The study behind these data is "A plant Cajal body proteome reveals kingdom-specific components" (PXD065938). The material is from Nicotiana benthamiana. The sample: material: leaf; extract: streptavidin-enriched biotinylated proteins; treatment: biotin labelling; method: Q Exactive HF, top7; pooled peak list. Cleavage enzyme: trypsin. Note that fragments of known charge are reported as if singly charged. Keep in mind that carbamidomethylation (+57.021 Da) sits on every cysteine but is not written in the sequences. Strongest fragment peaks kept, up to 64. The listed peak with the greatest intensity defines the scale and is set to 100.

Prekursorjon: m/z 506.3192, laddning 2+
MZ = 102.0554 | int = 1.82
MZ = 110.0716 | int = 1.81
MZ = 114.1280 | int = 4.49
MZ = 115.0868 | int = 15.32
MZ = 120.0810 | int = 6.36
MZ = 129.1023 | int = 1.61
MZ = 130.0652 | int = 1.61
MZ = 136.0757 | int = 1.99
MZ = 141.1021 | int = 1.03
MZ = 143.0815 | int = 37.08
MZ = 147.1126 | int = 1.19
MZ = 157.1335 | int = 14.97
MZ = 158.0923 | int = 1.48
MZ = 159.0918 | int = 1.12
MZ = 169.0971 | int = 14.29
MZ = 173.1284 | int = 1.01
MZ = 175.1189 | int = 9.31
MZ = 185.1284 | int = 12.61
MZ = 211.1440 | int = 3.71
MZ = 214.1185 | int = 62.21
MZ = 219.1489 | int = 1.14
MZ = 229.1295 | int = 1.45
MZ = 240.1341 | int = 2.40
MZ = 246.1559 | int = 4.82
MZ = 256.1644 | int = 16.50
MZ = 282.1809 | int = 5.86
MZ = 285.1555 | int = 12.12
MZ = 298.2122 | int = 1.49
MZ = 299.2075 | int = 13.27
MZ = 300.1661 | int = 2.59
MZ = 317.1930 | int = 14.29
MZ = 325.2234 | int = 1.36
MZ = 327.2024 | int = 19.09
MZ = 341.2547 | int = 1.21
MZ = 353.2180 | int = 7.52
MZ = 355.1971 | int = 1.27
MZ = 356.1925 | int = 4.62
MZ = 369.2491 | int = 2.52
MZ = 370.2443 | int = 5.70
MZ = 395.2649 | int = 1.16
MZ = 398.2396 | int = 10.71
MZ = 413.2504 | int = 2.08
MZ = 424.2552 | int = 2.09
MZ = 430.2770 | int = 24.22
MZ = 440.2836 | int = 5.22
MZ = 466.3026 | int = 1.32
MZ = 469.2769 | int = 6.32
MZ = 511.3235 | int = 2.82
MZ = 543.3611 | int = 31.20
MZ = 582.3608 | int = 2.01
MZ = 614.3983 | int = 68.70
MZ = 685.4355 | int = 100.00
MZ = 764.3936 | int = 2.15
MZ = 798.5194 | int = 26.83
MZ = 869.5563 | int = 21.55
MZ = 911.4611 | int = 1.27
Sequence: AAALAAILAAR
Confidence in the match: 0.99
Calculated mass: 1010.6237 Da | Backbone bonds with an ion: 9 of 10 | Neutral mass: 1010.624 Da
Ions assigned: y7 (685.4355) | y6 (614.3983) | b3 (214.1185) | b2 (143.0815) | y5 (543.3611) | y8 (798.5194) | y4 (430.2770) | y9 (869.5563) | b4 (327.2024) | int. AAL (256.1644) | a2 (115.0868) | int. AL-CO (157.1335) | y3 (317.1930) | a4 (299.2075) | int. AL (185.1284) | b5 (398.2396) | y1 (175.1189) | b6 (469.2769) | a5 (370.2443) | y2 (246.1559) | y3-NH3 (300.1661) | int. LAAI (369.2491) | y4-NH3 (413.2504) | b7 (582.3608) | int. AIL (298.2122) | y1-NH3 (158.0923) | y2-NH3 (229.1295)